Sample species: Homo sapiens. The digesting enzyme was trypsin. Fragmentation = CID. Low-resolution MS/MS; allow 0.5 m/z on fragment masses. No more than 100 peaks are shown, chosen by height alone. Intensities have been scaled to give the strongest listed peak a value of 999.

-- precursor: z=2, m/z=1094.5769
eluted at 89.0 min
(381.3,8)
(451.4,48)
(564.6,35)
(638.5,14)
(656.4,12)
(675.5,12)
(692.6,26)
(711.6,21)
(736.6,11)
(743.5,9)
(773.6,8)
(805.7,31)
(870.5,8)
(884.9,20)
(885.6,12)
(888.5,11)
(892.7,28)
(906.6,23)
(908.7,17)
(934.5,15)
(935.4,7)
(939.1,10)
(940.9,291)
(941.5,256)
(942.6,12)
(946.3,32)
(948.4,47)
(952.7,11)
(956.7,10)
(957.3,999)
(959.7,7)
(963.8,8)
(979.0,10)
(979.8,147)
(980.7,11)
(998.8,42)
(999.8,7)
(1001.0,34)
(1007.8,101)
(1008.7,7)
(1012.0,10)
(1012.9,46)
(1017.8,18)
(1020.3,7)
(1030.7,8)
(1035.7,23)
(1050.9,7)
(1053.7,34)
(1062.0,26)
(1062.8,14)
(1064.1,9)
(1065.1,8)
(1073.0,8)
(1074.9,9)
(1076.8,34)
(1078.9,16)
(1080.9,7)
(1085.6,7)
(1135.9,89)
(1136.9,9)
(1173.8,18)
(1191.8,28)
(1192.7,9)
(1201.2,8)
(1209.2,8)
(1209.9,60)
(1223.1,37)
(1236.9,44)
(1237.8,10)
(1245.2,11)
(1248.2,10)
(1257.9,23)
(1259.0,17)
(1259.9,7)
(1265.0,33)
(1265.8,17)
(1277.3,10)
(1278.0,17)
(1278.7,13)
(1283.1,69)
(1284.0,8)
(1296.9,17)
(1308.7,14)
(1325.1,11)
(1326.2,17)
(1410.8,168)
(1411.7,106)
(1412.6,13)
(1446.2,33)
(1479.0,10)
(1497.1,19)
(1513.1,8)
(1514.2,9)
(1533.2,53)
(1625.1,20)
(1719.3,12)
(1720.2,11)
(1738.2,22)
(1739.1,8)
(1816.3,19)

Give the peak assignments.
m/z 451.4: y_1
m/z 564.6: y_2
m/z 692.6: y_3
m/z 805.7: y_4
m/z 892.7: y_5
m/z 906.6: b_9
m/z 948.4: y_15-H2O^2
m/z 957.3: y_15^2
m/z 979.8: y_6
m/z 980.7: y_6 isotope
m/z 998.8: y_16-H2O^2
m/z 1007.8: y_16^2
m/z 1035.7: b_10-H2O
m/z 1053.7: b_10
m/z 1062.0: y_7-NH3
m/z 1062.8: y_7-NH3 isotope
m/z 1135.9: y_8
m/z 1136.9: y_8 isotope
m/z 1191.8: b_12-H2O
m/z 1192.7: b_12-H2O isotope
m/z 1209.9: b_12
m/z 1265.0: y_9-H2O
m/z 1265.8: y_9-H2O isotope
m/z 1283.1: y_9
m/z 1284.0: y_9 isotope
m/z 1446.2: y_10
m/z 1533.2: y_11
m/z 1738.2: b_17
m/z 1739.1: b_17 isotope

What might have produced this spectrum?
SSTPPGESYFGVSSLQLK(tmtpro) (confidence 99%)

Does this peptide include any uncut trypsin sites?
No missed sites.

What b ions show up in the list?
b9, b10, b12 and b17.

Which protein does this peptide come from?
Serine/arginine repetitive matrix protein 2 (SRRM2, Q9UQ35), residues 1041 to 1058.